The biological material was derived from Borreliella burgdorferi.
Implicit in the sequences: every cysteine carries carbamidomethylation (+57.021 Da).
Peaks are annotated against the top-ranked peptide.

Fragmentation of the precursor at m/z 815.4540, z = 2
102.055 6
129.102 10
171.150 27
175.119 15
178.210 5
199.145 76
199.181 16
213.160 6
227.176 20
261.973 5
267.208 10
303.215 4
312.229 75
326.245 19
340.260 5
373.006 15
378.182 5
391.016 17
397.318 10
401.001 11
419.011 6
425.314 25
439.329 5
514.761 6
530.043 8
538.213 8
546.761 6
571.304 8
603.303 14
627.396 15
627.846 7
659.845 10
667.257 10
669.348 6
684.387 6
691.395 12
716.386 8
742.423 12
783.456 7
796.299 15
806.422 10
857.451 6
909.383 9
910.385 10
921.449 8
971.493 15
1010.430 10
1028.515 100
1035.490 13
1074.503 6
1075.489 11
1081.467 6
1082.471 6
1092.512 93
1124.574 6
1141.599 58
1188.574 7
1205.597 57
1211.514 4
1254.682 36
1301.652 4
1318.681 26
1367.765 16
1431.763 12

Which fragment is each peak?
y1 +R: 175.119
y2 +K: 303.215
y5 +QM[Oxidation]I: 691.395
y6 +D: 806.422
y7 +D: 921.449
y8 +N: 1035.490
y9 +G: 1092.512
y9²⁺: 546.761
y10 +L: 1205.597
y10²⁺: 603.303
y11 +L: 1318.681
y11²⁺: 659.845
y12 +I: 1431.763
y12²⁺: 716.386
b2 +VV: 199.145
b3 +I: 312.229
b4 +L: 425.314
y5-CH4SO: 627.396
y6-CH4SO: 742.423
y7-CH4SO: 857.451
y8-CH4SO: 971.493
y9-CH4SO: 1028.515
y9-H2O: 1074.503
y9-NH3: 1075.489
y9-CH4SO²⁺: 514.761
y10-CH4SO: 1141.599
y10-NH3: 1188.574
y10-CH4SO²⁺: 571.304
y11-CH4SO: 1254.682
y11-NH3: 1301.652
y11-CH4SO²⁺: 627.846
y12-CH4SO: 1367.765
y12-CH4SO²⁺: 684.387
a2: 171.150
a4: 397.318
precursor-CH4SO²⁺: 783.456
int(IL-CO): 199.181
int(VI): 213.160
int(IL): 227.176
int(VIL): 326.245
int(ILL): 340.260
int(VILL): 439.329

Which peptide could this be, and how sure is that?
#1 VVILLGNDDQM[Oxidation]IKR (high, 99%)

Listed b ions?
b2, b3 and b4.

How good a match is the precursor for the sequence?
The mass error is +0.9 ppm, as the calculated m/z is 815.4533.

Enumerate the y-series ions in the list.
y1, y2, y5, y6, y7, y8, y9, y10, y11 and y12.

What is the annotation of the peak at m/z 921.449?
That's y7 at m/z 921.449, in other words the last 7 residues (DDQMIKR), charge 1+.